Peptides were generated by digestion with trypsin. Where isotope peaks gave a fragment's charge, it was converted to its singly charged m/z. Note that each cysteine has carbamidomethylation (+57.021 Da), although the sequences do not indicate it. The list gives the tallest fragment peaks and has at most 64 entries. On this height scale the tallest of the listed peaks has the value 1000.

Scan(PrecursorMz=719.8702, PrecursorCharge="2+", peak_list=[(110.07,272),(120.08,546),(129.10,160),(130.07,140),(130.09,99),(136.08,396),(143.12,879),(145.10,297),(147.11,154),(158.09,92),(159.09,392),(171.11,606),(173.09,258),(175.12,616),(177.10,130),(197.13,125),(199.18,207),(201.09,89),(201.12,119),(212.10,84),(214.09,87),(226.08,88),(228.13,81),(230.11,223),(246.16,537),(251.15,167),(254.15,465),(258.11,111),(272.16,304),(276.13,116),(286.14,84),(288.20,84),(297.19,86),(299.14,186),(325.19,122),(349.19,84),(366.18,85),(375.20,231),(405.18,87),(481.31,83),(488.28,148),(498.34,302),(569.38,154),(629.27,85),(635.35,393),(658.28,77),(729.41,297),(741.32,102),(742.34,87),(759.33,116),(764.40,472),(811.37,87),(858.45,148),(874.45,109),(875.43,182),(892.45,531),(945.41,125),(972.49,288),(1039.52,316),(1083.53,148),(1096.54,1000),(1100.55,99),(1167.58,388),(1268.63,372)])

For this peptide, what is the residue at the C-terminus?
The residue is arginine (R).

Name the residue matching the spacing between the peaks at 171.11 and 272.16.
That is a gap of 101.05, so it matches threonine (T) (residue mass 101.05).

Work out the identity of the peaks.
175.12 [y1+]; 246.16 [y2+]; 375.20 [y3+]; 488.28 [y4+]; 635.35 [y5+]; 764.40 [y6+]; 892.45 [y7+]; 1039.52 [y8+]; 1096.54 [y9+]; 1167.58 [y10+]; 1268.63 [y11+]; 171.11 [b2+]; 272.16 [b3+]; 158.09 [y1-NH3+]; 874.45 [y7-H2O+]; 875.43 [y7-NH3+]; 254.15 [b3-H2O+]; 325.19 [b4-H2O+]; 143.12 [a2+]; 145.10 [internal TA-CO]; 173.09 [internal TA]; 201.09 [internal EA]; 201.12 [internal VT]; 212.10 [internal TAG-H2O]; 230.11 [internal TAG]; 258.11 [internal QE]; 276.13 [internal FQ]; 405.18 [internal FQE]; 120.08 [immonium F]

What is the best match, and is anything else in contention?
AVTAGFQEFIEAR (confidence 0.99)

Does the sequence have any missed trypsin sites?
The peptide contains none.